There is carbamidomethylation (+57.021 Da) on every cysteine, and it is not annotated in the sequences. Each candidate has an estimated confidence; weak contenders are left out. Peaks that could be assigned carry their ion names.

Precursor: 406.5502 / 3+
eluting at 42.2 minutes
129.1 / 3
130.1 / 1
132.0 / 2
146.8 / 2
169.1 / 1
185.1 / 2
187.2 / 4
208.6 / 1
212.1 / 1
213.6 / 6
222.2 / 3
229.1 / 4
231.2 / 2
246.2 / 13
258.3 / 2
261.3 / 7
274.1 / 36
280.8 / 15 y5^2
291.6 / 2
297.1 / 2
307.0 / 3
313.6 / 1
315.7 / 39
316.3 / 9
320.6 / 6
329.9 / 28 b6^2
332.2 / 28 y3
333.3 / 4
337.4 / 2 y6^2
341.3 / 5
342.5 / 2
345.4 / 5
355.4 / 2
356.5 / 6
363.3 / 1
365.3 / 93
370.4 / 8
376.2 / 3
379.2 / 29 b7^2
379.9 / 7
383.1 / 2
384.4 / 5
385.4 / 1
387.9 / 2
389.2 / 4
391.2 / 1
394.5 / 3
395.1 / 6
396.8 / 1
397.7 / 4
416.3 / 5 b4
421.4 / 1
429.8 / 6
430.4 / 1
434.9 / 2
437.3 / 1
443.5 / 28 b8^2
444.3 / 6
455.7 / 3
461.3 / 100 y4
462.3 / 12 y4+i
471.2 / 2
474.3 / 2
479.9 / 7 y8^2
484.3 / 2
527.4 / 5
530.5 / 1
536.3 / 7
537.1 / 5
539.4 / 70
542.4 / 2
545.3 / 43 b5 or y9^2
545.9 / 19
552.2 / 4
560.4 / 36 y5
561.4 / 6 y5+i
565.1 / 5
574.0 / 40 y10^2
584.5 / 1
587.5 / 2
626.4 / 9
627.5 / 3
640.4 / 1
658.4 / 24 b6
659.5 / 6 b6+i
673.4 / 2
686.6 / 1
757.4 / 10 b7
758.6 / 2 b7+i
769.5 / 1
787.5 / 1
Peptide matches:
#1 AGMRELVEGQK	0.99
PTMs: none
Molecular formula: C50H88N16O17S
Bonds covered: 7 of 10
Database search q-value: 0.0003
Precursor neutral mass: 1216.629 Da

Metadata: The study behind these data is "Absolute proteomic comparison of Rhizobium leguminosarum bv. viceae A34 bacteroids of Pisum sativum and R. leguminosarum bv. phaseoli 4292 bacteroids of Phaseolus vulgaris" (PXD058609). Bacteroids purified from nodules, proteins acetone-precipitated, reduced, alkylated, digested with trypsin/Lys-C, spiked with Hi3 Phos B standard; nanoACQUITY UPLC 100 min gradient, LTQ-Orbitrap. The sample: material: root nodule bacteroids. The protease used was trypsin. Mass spectrometer: LTQ Orbitrap. Fragmentation method: CID. Expect fragment mass errors of up to 0.5 m/z.